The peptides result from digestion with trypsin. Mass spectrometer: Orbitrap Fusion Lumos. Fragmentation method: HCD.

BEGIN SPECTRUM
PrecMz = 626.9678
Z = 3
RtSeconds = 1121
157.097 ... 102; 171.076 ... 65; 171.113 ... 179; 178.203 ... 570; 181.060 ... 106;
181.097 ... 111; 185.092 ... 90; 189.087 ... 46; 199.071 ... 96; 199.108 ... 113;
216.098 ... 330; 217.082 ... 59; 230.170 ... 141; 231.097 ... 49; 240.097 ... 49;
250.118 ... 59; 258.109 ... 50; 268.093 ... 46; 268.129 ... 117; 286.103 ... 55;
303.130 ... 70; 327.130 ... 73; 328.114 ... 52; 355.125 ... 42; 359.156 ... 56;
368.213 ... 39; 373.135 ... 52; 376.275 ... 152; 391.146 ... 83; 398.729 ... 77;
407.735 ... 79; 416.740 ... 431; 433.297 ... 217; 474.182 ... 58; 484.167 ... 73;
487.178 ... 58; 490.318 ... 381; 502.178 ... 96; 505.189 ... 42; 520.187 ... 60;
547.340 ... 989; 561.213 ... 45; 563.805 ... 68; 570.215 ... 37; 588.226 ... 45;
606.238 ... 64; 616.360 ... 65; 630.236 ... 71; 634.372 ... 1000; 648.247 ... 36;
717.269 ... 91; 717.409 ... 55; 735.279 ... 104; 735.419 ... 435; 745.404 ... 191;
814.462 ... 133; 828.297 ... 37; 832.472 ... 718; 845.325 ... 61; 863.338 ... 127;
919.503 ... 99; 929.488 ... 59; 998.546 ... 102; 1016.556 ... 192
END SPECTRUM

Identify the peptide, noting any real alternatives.
SQSSDTEQPSPTSGGGK[TMT6plex]
Est. probability: 0.99
Alternative assignments: none

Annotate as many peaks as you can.
376.275 y(1), 433.297 y(2), 490.318 y(3), 547.340 y(4), 634.372 y(5), 735.419 y(6), 368.213 y(6)^2, 832.472 y(7), 416.740 y(7)^2, 919.503 y(8), 1016.556 y(9), 216.098 b(2), 303.130 b(3), 505.189 b(5), 606.238 b(6), 735.279 b(7), 863.338 b(8), 616.360 y(5)-18, 717.409 y(6)-18, 814.462 y(7)-18, 407.735 y(7)-18^2, 998.546 y(9)-18, 563.805 y(10)-18^2, 199.071 b(2)-17, 286.103 b(3)-17, 373.135 b(4)-17, 487.178 b(5)-18, 588.226 b(6)-18, 717.269 b(7)-18, 845.325 b(8)-18, 157.097 int. PS-28, 171.076 int. TS-18, 171.113 int. PT-28, 181.097 int. PT-18, 185.092 int. PS, 189.087 int. TS, 199.108 int. PT, 217.082 int. DT, 231.097 int. TE, 240.097 int. EQ-18, 258.109 int. EQ, 359.156 int. TEQ, 391.146 int. SSDT, 474.182 int. DTEQ, 230.170 intact tag

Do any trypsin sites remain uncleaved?
Missed cleavages: none.

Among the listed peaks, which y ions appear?
y1, y2, y3, y4, y5, y6, y7, y8 and y9.

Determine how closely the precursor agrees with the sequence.
The m/z calculates to 626.9675, so the error is +0.5 ppm.